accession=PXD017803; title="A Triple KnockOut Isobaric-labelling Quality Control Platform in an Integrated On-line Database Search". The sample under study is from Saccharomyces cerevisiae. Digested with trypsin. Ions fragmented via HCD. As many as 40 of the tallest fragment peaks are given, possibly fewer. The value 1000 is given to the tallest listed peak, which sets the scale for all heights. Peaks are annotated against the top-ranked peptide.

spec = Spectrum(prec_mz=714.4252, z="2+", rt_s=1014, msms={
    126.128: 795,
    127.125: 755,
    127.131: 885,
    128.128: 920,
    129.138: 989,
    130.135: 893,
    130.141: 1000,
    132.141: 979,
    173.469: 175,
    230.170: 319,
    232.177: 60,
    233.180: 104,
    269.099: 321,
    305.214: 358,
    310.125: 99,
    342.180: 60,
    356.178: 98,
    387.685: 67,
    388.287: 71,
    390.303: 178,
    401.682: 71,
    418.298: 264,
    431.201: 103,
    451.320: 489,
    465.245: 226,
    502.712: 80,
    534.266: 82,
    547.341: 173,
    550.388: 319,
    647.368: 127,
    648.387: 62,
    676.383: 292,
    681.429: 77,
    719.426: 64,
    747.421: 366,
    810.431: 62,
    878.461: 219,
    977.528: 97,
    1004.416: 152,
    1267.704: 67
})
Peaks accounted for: [(451.320, "y1"), (550.388, "y2"), (681.429, "y3"), (418.298, "b1"), (547.341, "b2"), (676.383, "b3"), (747.421, "b4"), (878.461, "b5"), (977.528, "b6"), (390.303, "a1"), (648.387, "a3"), (719.426, "a4"), (431.201, "int EAMV"), (305.214, "whole tag")]
Top candidate: (itraq8)-LEEAMVK(itraq8)
Match confidence: firm, 99%
Modifications: an iTRAQ 8-plex tag on the N-terminus and an iTRAQ 8-plex tag on K7
Explained intensity: 24%
Cleavages seen: 6 of 6
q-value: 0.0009
Organism: Saccharomyces cerevisiae
Precursor neutral mass: 1426.836 Da
Order not fixed by the main ion series: none